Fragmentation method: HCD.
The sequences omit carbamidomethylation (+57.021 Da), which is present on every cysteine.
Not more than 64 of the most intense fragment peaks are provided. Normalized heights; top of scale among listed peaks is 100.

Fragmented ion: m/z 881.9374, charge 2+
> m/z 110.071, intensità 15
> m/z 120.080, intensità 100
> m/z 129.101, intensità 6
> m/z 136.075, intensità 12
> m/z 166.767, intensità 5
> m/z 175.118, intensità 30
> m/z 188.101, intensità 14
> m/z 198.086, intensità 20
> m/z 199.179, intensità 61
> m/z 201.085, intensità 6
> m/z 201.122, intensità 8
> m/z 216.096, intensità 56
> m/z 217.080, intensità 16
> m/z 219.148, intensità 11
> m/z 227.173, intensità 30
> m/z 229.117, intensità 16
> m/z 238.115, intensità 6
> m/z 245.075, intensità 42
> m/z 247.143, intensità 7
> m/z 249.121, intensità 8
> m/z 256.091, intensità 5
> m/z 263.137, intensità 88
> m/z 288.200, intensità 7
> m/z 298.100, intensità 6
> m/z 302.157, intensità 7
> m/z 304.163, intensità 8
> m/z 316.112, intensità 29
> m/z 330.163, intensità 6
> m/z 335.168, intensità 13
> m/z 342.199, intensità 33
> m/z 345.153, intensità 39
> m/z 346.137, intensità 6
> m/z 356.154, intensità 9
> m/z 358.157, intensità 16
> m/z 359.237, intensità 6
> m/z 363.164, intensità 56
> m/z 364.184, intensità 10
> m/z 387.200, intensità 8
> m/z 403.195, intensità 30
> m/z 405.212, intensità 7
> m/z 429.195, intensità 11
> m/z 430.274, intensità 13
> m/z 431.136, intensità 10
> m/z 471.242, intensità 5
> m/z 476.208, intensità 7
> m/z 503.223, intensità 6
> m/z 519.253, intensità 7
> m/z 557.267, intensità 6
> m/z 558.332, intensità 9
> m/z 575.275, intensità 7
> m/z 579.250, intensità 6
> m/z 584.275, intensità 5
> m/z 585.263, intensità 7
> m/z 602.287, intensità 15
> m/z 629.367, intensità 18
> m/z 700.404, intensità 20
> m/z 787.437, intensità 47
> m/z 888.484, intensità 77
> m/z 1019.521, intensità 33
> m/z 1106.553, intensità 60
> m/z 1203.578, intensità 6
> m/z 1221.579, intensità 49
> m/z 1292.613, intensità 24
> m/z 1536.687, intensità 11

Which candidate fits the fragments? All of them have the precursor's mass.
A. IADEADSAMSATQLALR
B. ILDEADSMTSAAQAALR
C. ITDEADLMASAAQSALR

(B)

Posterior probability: 0.99
Assigned peaks:
888.484	y9
199.179	a2
1106.553	y11
1221.579	y12
787.437	y8
245.075	internal DE
1019.521	y10
342.199	b3
227.173	b2
175.118	y1
316.112	internal DEA
1292.613	y13
700.404	y7
629.367	y6
358.157	internal LDE
229.117	internal LD
217.080	internal DE-CO
602.287	y12-H2O++
430.274	y4
1536.687	y15
429.195	internal LDEA
431.136	internal DEAD
558.332	y5
201.122	internal LD-CO
288.200	y2
201.085	internal EA
1203.578	y12-H2O
298.100	internal DEA-H2O
359.237	y3
471.242	b4